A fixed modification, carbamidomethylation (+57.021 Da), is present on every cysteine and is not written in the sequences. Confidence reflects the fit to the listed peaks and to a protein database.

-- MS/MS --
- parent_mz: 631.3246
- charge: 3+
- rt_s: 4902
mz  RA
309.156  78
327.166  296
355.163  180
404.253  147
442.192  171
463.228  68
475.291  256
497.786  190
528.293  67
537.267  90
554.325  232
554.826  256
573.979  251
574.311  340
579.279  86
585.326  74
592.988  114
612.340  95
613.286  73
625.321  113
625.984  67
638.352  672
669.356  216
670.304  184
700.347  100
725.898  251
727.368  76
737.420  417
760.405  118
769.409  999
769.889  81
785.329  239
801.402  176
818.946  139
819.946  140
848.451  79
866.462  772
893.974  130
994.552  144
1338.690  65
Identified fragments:
- 769.409: y(14)(2+)
- 866.462: y(8)
- 638.352: y(6)
- 737.420: y(7)
- 574.311: y(16)(3+) isotope
- 327.166: a(4)
- 475.291: y(5)
- 554.826: y(10)(2+) isotope
- 573.979: y(16)(3+)
- 725.898: y(13)(2+)
- 785.329: b(8)
- 554.325: y(10)(2+)
- 669.356: y(12)(2+)
- 497.786: y(9)(2+)
- 670.304: b(7)
- 355.163: b(4)
- 442.192: b(5)
- 404.253: y(4)
- 994.552: y(9)
- 818.946: y(15)(2+)
- 760.405: y(14)-18(2+)
- 592.988: y(17)(3+)
- 625.321: precursor-18(3+)
- 700.347: b(13)-18(2+)
- 537.267: b(6)-18
- 848.451: y(8)-18
Interpretation: DGT(-h2o)VSLDDLKEVYASLGK 55%; alternatively D(-h2o)GTVSLDDLKEVYASLGK 30%
Positional isomers that this scan does not fully resolve.

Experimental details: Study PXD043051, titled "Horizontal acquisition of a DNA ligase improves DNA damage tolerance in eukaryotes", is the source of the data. The biological material was derived from Adineta vaga. Sample details: material: whole animal soluble protein extract. Protease: trypsin. The experiment used timsTOF Pro as its mass spectrometer.